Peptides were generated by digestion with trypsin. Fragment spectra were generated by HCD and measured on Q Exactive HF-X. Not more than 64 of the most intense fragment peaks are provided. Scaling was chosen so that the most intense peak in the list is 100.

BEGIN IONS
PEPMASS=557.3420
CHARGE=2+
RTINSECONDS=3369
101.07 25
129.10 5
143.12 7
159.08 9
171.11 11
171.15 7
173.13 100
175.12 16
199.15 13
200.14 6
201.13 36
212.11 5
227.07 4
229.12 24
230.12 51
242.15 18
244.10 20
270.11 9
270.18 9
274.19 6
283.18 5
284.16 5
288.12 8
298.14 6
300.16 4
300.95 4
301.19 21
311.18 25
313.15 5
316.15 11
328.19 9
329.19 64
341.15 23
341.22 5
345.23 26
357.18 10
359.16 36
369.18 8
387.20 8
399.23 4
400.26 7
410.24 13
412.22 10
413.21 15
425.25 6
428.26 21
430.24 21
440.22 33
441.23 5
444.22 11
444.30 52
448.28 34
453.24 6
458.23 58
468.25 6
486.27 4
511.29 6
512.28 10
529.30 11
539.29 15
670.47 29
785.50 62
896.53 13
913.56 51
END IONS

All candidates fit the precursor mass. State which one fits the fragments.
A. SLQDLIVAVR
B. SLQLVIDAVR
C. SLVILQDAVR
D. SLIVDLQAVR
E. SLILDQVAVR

Pick A, SLQDLIVAVR.

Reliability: high, 99%
Matched peaks: y1 +R (175.12), y2 +V (274.19), y3 +A (345.23), y4 +V (444.30), y6 +LI (670.47), y7 +D (785.50), y8 +Q (913.56), b2 +SL (201.13), b3 +Q (329.19), b4 +D (444.22), y8-NH3 (896.53), y8-H2O²⁺ (448.28), b3-H2O (311.18), b5-H2O (539.29), a2 (173.13), a3 (301.19), internal VA-CO (143.12), internal VA (171.11), internal DL (229.12), internal LQ (242.15), internal QD (244.10), internal VAV (270.18), internal LQD (357.18), Imm-Q (101.07)